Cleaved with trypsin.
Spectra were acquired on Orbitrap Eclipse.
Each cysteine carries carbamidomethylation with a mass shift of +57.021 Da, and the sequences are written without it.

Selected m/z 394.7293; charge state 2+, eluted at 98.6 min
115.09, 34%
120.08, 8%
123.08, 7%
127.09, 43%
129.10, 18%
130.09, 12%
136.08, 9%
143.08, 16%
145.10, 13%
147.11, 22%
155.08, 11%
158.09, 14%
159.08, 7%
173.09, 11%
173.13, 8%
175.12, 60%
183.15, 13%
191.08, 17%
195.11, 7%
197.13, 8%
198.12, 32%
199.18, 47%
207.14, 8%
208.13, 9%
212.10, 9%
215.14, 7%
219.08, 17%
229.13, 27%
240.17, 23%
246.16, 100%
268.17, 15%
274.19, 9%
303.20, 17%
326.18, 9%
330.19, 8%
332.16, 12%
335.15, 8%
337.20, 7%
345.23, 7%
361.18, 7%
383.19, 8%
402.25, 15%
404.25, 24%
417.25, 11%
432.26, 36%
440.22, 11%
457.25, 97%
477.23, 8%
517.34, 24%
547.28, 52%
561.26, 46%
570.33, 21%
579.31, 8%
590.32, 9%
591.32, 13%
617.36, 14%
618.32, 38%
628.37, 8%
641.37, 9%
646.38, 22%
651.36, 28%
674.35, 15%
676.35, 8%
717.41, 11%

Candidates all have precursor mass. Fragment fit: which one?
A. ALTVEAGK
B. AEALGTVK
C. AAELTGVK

Final answer: C, AAELTGVK. Matched b and y ion counts: 2 for A, 4 for B and 7 for C.

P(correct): 0.99
Peaks accounted for:
* 115.09 = a2
* 129.10 = y1-H2O
* 130.09 = y1-NH3
* 143.08 = b2
* 147.11 = y1
* 303.20 = y3
* 404.25 = y4
* 517.34 = y5
* 628.37 = y6-H2O
* 646.38 = y6
* 717.41 = y7
Likely interfering peptide: M(+15.99)ALPNAR (2+), giving y1 175.12, b2 219.08, y2 246.16, b3 332.16, y4 457.25, y5 570.33, y6 641.37